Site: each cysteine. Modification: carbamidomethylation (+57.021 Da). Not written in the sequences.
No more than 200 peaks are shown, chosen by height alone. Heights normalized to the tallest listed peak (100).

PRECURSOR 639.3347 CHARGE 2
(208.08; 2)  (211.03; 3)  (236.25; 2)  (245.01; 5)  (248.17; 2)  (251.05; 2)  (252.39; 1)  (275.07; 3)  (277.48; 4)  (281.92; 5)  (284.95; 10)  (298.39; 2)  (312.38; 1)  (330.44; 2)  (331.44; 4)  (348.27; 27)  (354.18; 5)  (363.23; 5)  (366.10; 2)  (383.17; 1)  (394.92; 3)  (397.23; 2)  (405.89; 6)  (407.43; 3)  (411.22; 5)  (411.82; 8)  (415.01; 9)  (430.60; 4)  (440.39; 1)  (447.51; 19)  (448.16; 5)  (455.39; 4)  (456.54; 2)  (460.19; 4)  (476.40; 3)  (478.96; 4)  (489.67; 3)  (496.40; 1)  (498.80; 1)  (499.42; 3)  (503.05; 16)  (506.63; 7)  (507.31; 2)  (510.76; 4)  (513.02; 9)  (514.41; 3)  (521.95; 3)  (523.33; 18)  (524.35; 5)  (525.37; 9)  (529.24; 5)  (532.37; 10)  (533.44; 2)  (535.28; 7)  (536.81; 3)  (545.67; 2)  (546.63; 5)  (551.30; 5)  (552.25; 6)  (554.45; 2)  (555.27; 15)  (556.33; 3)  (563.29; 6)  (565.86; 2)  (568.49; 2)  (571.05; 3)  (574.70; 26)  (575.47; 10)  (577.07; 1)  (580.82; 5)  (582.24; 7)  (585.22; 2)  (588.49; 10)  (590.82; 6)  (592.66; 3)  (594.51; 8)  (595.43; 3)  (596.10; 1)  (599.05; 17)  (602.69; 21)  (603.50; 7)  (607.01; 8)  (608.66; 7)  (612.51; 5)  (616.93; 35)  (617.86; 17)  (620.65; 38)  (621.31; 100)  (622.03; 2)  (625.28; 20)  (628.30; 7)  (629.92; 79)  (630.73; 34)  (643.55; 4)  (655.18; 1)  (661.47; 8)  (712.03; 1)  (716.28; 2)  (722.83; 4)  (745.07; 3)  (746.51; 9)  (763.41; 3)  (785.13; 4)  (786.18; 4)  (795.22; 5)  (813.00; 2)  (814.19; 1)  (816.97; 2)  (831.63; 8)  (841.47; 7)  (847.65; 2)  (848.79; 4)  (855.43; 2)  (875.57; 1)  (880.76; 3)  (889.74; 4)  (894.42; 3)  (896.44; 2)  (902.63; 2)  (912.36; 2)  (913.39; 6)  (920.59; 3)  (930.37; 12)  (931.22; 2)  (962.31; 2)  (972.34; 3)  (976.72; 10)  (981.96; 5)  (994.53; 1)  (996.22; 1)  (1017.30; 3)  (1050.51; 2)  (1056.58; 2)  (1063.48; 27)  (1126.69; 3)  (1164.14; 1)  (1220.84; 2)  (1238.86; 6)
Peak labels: y(3) (348.27), y(4) (447.51), b(5)-H2O (514.41), y(10)-H2O^2+ (523.33), b(5) (532.37), b(5) M+1 (533.44), p-H2O^2+ (629.92), b(6) (661.47), y(7) (746.51), b(8) (831.63), b(9) (930.37), b(9) M+1 (931.22), y(10) (1063.48)
Proposed peptide: LTTDTEGLVSNK
Posterior probability: 98%
Lower-ranked matches: none
Elemental formula: C53H92N14O22
Precursor mass error: +3.0 ppm
Cleavages seen: 5 of 11
Protein: Phytase-like domain-containing protein (M408DRAFT_6128, A0A0C3BKR2)
Residues: 181-192
Observed mass: 1276.655 Da

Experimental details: The sample analysed here came from Serendipita vermifera MAFF 305830. Sample conditions: method: 2D LC-MS/MS, LTQ Orbitrap. Enzyme: trypsin. Fragment masses are of low resolution, good to about 0.5 m/z.